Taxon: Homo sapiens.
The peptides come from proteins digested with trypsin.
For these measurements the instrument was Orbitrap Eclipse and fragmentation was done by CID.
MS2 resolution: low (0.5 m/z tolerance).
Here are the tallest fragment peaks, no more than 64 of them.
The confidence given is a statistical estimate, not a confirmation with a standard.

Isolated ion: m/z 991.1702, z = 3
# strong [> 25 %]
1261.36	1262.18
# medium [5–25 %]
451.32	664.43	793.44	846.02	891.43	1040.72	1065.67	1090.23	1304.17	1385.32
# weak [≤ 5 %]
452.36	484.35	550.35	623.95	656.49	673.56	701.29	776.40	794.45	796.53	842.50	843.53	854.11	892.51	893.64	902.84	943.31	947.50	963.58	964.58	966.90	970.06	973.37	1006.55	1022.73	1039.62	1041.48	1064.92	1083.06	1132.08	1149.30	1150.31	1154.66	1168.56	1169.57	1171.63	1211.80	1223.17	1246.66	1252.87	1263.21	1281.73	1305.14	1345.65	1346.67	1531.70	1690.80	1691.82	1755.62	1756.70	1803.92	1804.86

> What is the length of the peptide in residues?
Peptide length = 20 residues.

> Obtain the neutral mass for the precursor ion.
2970.489 Da; that is (m/z − 1.00728) times 3.

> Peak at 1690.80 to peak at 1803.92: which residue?
The distance between the peaks is 113.12, which fits the residue mass of leucine or isoleucine (L/I), 113.08.

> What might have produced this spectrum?
[TMTpro]-QQDSQPEEVMDVLEM[Oxidation]VENVK[TMTpro]
Estimated probability: 0.99
Not ruled out: none in contention

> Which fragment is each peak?
451.32: y1
550.35: y2
664.43: y3
793.44: y4
1168.56: y7
1281.73: y8
891.43: b5
1345.65: b9
1690.80: b12
846.02: b12++
1803.92: b13
1090.23: b16++
1261.36: b19++
776.40: y4-NH3
452.36: y1 isotope
794.45: y4 isotope
1169.57: y7 isotope
1346.67: b9 isotope
1691.82: b12 isotope
1804.86: b13 isotope